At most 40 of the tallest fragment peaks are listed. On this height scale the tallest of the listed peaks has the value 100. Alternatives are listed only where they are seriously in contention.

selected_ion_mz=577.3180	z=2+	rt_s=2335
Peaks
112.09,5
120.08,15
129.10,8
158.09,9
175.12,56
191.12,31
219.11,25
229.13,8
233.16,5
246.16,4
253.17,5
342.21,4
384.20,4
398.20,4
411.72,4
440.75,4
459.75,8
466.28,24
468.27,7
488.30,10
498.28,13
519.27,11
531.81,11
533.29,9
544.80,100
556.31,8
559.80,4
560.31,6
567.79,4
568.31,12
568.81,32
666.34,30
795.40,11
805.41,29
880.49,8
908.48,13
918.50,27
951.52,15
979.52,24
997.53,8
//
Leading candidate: AFIRFC(cam)LAR (confidence 99%)
PTMs: carbamidomethylation on C6 | Molecular formula: C53H84N16O11S | Calculated monoisotopic mass: 1152.6226 Da | Precursor error: -1.0 ppm | Precursor neutral mass: 1152.621 Da | Order not fixed by the main ion series: A1-F2
Peak identities: immonium R-NH3 at 112.09 | immonium F at 120.08 | y1-NH3 at 158.09 | y1 at 175.12 | a2 at 191.12 | b2 at 219.11 | y2-NH3 at 229.13 | y2 at 246.16 | y3-NH3 at 342.21 | b6++ at 398.20 | y6++ at 411.72 | y7-NH3++ at 459.75 | y7++ at 468.27 | b4 at 488.30 | y4 at 519.27 | y8-NH3++ at 533.29 | prec-H2O++ at 568.31 | prec-NH3++ at 568.81 | y5 at 666.34 | b6 at 795.40 | y6-NH3 at 805.41 | a7 at 880.49 | b7 at 908.48 | y7-NH3 at 918.50 | a8 at 951.52 | b8 at 979.52

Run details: Recorded for this sample: run type: standard. Which fragmentation method? HCD. Source: synthetic peptides.